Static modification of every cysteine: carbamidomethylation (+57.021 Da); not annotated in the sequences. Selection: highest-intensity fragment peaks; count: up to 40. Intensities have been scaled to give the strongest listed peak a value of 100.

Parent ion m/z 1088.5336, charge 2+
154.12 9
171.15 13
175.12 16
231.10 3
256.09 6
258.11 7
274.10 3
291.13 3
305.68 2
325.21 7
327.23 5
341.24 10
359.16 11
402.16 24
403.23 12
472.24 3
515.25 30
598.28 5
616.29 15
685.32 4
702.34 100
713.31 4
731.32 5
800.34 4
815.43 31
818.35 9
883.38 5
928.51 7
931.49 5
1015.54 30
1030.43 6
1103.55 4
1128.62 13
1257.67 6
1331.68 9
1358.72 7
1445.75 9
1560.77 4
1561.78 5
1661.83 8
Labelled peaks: y1 +R 175.12 | y3 +ID 403.23 | y6 +PSD 702.34 | y7 +L 815.43 | y8 +L 928.51 | y9 +S 1015.54 | y10 +I 1128.62 | y11 +E 1257.67 | y12 +T 1358.72 | y13 +S 1445.75 | y14 +D 1560.77 | y15 +T 1661.83 | b2 +[+43.0058]-TE 274.10 | b3 +Q 402.16 | b4 +L 515.25 | b5 +T 616.29 | b6 +D 731.32 | b7 +S 818.35 | y6-NH3 685.32 | b2-H2O 256.09 | b5-H2O 598.28 | b6-H2O 713.31 | b7-H2O 800.34 | b9-H2O 1030.43 | int TE 231.10 | int EQ 258.11 | int EQLT 472.24 | y14 13C 1561.78
Peptide call: [+43.0058]-TEQLTDSTEISLLPSDIDR (prob. 0.85)
Monoisotopic mass: 2175.0543 Da | Mass error: -0.8 ppm | Backbone bonds with an ion: 14 of 18 | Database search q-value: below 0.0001

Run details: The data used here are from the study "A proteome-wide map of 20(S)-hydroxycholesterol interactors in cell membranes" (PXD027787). Species of origin: Mus musculus. Conditions of this sample: strain: NIH3T3; material: cell lysate; extract: biotinylated 20(S)-hydroxycholesterol probe pulldown. Enzyme used for proteolysis: trypsin. For these spectra the fragmentation method was HCD.